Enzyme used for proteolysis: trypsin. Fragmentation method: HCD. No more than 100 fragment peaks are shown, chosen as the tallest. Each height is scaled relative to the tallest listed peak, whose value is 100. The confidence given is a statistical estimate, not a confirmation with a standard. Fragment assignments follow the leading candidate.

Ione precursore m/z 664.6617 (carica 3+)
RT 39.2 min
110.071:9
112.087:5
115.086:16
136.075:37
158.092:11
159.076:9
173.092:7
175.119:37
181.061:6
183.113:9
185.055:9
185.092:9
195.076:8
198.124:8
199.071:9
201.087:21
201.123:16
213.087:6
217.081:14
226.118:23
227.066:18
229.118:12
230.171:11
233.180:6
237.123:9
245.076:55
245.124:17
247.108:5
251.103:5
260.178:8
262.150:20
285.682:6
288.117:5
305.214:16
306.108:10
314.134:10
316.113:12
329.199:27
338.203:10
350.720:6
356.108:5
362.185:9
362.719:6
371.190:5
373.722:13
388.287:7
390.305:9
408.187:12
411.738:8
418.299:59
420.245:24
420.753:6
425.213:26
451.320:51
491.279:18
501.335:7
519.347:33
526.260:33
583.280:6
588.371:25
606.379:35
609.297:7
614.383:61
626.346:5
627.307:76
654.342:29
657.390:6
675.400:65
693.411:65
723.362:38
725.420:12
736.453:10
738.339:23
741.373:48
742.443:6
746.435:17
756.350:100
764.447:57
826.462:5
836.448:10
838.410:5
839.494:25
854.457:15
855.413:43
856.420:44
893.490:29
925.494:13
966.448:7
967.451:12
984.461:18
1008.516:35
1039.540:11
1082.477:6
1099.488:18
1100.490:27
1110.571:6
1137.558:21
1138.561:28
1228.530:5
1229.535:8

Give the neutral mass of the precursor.
Multiplying (m/z − 1.00728) by 3 gives a neutral mass of 1990.963 Da.

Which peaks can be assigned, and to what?
112.09: Imm-R-NH3; 136.08: Imm-Y; 158.09: y1-NH3; 159.08: int SA; 173.09: int AE-CO; 175.12: y1; 201.09: int AE; 201.12: int EV-CO; 217.08: int ED-CO; 227.07: int ED-H2O; 229.12: int EV; 245.08: int ED; 245.12: y2-NH3; 251.10: int YS; 262.15: y2; 288.12: int SAE; 305.21: whole tag; 316.11: int AED; 390.31: a1; 408.19: y3-NH3; 418.30: b1; 425.21: y3; 501.34: b2-H2O; 519.35: b2; 526.26: y4; 588.37: b3-H2O; 606.38: b3; 609.30: y5-H2O; 627.31: y5; 675.40: b4-H2O; 693.41: b4; 736.45: a5; 738.34: y6-H2O; 746.44: b5-H2O; 756.35: y6; 764.45: b5; 855.41: y7; 856.42: y7 isotope; 893.49: b6; 966.45: y8-H2O; 984.46: y8; 1008.52: b7; 1099.49: y9; 1137.56: b8; 1138.56: b8 isotope; 1228.53: y10

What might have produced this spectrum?
(+304.21)-LTSSAEDEVETTYSR (prob. 99%)
Apparently also in the isolation window: (+304.21)-DAYSLANNPQYK(+304.21), charge 3, m/z 664.69; its peaks: 451.32: y1; 491.28: b2; 614.38: y2; 654.34: b3; 741.37: b4; 742.44: y3; 839.49: y4; 854.46: b5; 925.49: b6; 1039.54: b7